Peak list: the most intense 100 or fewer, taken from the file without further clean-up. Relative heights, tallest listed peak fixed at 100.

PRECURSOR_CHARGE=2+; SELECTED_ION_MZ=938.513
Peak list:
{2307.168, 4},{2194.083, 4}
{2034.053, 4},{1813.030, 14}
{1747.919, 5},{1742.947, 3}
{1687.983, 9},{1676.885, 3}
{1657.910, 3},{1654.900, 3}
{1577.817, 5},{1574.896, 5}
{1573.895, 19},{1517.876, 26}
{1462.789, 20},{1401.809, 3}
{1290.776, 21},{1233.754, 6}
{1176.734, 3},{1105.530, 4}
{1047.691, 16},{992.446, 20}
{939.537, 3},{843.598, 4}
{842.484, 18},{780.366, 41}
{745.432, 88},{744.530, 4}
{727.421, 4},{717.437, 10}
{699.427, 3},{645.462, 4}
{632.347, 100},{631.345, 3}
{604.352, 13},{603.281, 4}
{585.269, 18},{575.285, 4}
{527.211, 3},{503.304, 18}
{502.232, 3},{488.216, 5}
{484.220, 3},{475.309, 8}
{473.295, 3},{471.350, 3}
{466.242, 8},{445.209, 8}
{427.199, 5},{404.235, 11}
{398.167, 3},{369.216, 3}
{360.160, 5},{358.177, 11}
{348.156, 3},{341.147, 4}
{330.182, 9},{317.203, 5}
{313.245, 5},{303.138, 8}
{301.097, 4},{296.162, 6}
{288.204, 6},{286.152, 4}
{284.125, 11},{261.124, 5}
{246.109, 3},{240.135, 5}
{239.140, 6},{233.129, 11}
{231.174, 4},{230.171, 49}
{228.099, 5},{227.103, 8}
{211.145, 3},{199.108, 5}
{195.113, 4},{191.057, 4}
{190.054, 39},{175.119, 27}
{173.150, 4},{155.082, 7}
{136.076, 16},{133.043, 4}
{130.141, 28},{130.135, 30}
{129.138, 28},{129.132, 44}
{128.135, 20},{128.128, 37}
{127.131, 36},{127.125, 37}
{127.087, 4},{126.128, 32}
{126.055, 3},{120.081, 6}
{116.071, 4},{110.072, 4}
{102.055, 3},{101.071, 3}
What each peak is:
175.119,y1
288.204,y2
645.462,y3
744.530,y4
843.598,y5
1047.691,y7
1176.734,y8
1233.754,y9
1290.776,y10
1573.895,y13
190.054,b1
303.138,b2
360.160,b3
1401.809,y11-H2O
239.140,b2-CH4SO
296.162,b3-CH4SO
102.055,imm. E
120.081,imm. F
230.171,whole tag
126.128,reporter
127.125,reporter
127.131,reporter
128.128,reporter
128.135,reporter
129.132,reporter
129.138,reporter
130.135,reporter
130.141,reporter
191.057,b1 isotope
231.174,whole tag isotope
1574.896,y13 isotope
Putative peptide: (ac)-M(ox)LGPEGGEGFVVK(tmt)LR (confident)
Monoisotopic mass: 1875.0127 Da; Explained intensity: 44%; Source protein: Heterogeneous nuclear ribonucleoprotein F (HNRNPF, P52597); Residues: 2-16

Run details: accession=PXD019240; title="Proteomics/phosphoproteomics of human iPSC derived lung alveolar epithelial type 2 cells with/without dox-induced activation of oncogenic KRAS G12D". Species of origin: Homo sapiens. Conditions of this sample: strain: iPSC line with NKX2-1 GFP and SFTPC tdTomato reporters; material: iPSC-derived alveolar epithelial type 2 cells; genotype: doxycycline-inducible KRAS G12D in AAVS1; extract: whole proteome; tmt mix: doxycycline vs vehicle. Peptides were produced with trypsin as the protease. Instrument of acquisition: Q Exactive HF-X. Note that fragments of known charge are reported as if singly charged.